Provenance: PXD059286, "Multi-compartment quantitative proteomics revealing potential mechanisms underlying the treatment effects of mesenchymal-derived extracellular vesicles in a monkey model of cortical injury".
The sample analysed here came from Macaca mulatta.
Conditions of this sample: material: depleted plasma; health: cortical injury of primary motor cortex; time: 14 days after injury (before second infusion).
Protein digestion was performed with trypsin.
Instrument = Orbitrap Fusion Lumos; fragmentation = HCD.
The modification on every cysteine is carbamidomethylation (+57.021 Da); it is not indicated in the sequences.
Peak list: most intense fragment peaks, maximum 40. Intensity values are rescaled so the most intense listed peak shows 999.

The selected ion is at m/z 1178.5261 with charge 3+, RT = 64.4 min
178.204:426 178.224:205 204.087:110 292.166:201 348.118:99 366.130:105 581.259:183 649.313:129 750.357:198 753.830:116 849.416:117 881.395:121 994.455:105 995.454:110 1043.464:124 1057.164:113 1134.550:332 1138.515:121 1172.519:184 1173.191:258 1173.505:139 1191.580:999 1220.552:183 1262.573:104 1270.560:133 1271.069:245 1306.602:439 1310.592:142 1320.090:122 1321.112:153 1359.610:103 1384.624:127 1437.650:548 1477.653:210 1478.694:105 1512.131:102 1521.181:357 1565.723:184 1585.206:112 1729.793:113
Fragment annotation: y5 at 649.313 | y6 +T at 750.357 | y7 +V at 849.416 | y10 +PST at 1134.550 | y11 +G at 1191.580 | y12 +D at 1306.602 | y13 +M at 1437.650 | y14 +K at 1565.723 | y20++ at 1138.515 | y22++ +TY at 1270.560 | y23++ +V at 1320.090 | b3 +DSY at 366.130 | b5 +KS at 581.259 | b9 at 994.455 | b12 +TYT at 1359.610 | b3-H2O at 348.118 | p-H2O+++ at 1172.519 | int. YK at 292.166 | b9 isotope at 995.454 | y22++ isotope at 1271.069
Proposed sequence: DSYKSGEQVTYTCATNYKMDGPSTVTCINSR
Assignment confidence: fairly high
Mods: only the fixed ones | Chemical formula: C146H229N41O55S3 | Calculated mass: 3532.5545 Da | Error: +0.6 ppm | Share of listed intensity explained: 58%